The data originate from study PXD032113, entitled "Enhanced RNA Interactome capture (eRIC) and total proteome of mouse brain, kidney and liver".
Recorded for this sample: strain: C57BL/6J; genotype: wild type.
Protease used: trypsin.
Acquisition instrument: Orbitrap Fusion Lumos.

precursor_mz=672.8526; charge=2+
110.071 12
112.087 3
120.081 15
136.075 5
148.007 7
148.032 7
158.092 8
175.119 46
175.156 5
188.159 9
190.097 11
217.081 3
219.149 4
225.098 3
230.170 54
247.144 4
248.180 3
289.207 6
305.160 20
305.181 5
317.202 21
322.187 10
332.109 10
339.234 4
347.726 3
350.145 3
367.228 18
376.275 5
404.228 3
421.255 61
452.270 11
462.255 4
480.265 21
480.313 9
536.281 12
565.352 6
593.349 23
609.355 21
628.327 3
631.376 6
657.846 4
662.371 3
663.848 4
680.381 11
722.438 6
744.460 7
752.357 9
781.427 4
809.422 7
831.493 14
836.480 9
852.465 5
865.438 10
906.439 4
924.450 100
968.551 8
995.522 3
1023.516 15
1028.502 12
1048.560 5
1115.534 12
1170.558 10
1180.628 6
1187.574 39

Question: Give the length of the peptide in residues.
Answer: Number of residues: 9.

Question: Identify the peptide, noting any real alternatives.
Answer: [TMT6plex]-SYLSEDVFR [firm, 99%]

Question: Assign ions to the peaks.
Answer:
imm R-NH3: 112.087
imm F: 120.081
imm Y: 136.075
y1-NH3: 158.092
y1: 175.119
int. SE: 217.081
int. VF-CO: 219.149
cleaved tag: 230.170
int. VF: 247.144
a1: 289.207
y2-NH3: 305.160
b1: 317.202
y2: 322.187
int. SED: 332.109
y3-NH3: 404.228
y3: 421.255
a2: 452.270
b2-H2O: 462.255
b2: 480.265
y4: 536.281
a3: 565.352
b3: 593.349
b4-H2O: 662.371
prec-H2O++: 663.848
b4: 680.381
y6: 752.357
a5: 781.427
b5: 809.422
y7: 865.438
b6-H2O: 906.439
b6: 924.450
a7: 995.522
b7: 1023.516
y8: 1028.502

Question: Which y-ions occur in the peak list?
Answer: y1, y2, y3, y4, y6, y7 and y8.

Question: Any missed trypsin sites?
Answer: Missed cleavages: none.